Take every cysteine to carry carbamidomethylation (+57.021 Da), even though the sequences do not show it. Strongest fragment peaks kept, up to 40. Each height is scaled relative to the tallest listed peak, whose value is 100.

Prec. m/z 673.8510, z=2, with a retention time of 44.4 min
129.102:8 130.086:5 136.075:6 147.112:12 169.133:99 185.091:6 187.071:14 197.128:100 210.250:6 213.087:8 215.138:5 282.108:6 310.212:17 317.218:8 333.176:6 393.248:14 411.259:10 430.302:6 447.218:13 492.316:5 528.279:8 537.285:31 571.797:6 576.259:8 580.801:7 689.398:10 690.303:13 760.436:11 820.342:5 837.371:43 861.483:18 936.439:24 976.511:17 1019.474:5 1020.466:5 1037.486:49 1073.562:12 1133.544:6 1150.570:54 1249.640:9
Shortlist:
* PVITVFNENGEK [99%]
Mods: none
Chemical formula: C60H95N15O20
Backbone bonds with an ion: 10 of 11
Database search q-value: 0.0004
Source protein: 60S ribosomal protein L4-like (LOC116300912, A0A6P8IGA8)
Stretches of unproven order: G10-E11
Fragment ions:
y1 147.112
y3 333.176
y4 447.218
y5 576.259
y6 690.303
y7 837.371
y8 936.439
y9 1037.486
y10 1150.570
y11 1249.640
b2 197.128
b3 310.212
b4 411.259
y1-H2O 129.102
y1-NH3 130.086
y7-NH3 820.342
y9-H2O 1019.474
y9-NH3 1020.466
y10-NH3 1133.544
b4-H2O 393.248
b5-H2O 492.316
a2 169.133
GE internal 187.071
IT internal 215.138

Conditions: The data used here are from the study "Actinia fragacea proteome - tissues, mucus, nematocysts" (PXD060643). The sample under study is from Actinia fragacea. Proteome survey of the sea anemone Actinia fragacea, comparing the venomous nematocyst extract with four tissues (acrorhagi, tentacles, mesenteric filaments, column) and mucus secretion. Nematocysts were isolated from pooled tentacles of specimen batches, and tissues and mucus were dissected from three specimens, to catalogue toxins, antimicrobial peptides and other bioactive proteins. Recorded for this sample: material: nematocysts; extract: SDT buffer protein extract, trypsin digest. Protease: trypsin. The data come from Q Exactive HF.